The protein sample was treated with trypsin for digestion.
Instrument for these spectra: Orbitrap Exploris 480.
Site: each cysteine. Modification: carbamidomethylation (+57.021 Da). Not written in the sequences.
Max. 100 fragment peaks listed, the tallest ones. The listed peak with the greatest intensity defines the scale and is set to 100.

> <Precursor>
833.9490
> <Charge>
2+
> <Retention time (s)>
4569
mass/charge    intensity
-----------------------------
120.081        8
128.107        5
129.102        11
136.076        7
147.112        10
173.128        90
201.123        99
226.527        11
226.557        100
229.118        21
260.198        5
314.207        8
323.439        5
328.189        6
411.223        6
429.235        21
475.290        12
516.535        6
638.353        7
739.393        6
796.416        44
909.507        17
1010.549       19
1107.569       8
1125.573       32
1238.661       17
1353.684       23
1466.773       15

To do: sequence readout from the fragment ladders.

A neutral mass of 1665.883 Da follows from the precursor at m/z 833.9490 with charge 2+.

Here is the y series, read from the C-terminus and starting from water plus a proton (19.018):
y1 147.112: +128.094 = K
y2 260.198: +113.086 = L/I
y4 475.290: +215.092 = tentatively N + T, or Q + S, order unknown
y5 638.353: +163.063 = Y
y6 739.393: +101.040 = T
y7 796.416: +57.023 = G
y8 909.507: +113.091 = L/I
y9 1010.549: +101.042 = T
y10 1125.573: +115.024 = D
y11 1238.661: +113.088 = L/I
y12 1353.684: +115.023 = D
y13 1466.773: +113.089 = L/I
Beyond the last y ion, up to the whole peptide (MH+): 200.12 = tentatively L/I + S, or T + V, order unknown

b series | from N-terminus | start H+ (1.007):
b2 201.123: +200.116 = tentatively L/I + S, or T + V, order unknown
b3 314.207: +113.084 = L/I
b4 429.235: +115.028 = D

Partial sequence: [200.116]LDLDTLGTY[215.092]LK. Read L as L or I.

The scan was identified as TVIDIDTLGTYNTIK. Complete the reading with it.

- TV: calculated 200.116, observed 200.116
- NT: calculated 215.091, observed 215.092
Total: 1665.883 Da calculated, 1665.883 Da from the precursor.

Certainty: near certain, 99%
Annotated peaks:
129.10	y1-H2O
136.08	Y immonium
147.11	y1
173.13	a2
201.12	b2
229.12	internal-ID
260.20	y2
314.21	b3
328.19	internal-VID
411.22	b4-H2O
429.24	b4
475.29	y4
638.35	y5
739.39	y6
796.42	y7
909.51	y8
1010.55	y9
1107.57	y10-H2O
1125.57	y10
1238.66	y11
1353.68	y12
1466.77	y13